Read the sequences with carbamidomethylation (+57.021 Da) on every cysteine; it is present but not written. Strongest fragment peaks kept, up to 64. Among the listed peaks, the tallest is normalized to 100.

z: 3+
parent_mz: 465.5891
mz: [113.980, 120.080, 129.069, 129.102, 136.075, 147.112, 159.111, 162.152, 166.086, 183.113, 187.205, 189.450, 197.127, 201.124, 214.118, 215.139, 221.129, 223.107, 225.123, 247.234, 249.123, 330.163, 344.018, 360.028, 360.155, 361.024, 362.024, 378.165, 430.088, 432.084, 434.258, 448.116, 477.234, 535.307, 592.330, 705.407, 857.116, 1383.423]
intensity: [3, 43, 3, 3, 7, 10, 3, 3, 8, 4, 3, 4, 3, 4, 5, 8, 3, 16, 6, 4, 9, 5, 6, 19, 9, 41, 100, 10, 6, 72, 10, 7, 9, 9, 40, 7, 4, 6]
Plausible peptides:
* FTEVVNLGTTSVK [secure, 99%]
Modified residues: none; Theoretical neutral mass: 1393.7453 Da; Precursor error: +0.1 ppm; Intensity explained: 33%; Bonds covered: 8 of 12; Precursor neutral mass: 1393.745 Da; Order not fixed by the main ion series: F1-T2, V5-N6, T10-V12
Fragment ions: {"y1": 147.112, "y4": 434.258, "y5": 535.307, "y6": 592.330, "y7": 705.407, "b2": 249.123, "b3": 378.165, "b4": 477.234, "y1-H2O": 129.102, "b3-H2O": 360.155, "a2": 221.129, "internal TEV": 330.163, "imm(F)": 120.080}

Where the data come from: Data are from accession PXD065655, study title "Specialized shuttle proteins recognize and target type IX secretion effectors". The sample derives from Flavobacterium johnsoniae. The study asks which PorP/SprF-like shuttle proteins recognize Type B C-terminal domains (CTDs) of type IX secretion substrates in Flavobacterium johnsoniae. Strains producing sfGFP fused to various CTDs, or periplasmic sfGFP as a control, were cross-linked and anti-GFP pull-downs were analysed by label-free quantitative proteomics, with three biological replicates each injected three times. Sample conditions: strain: CJ1827 (streptomycin-resistant derivative of ATCC 17061); material: cell lysate; medium: Casitone Yeast Extract (CYE); extract: anti-GFP co-immunoprecipitation after DSSO cross-linking. Digestion of the proteins employed trypsin. Mass spectrometer used: Q Exactive Plus. Fragment m/z values are singly charged equivalents where a charge could be assigned, and as recorded otherwise.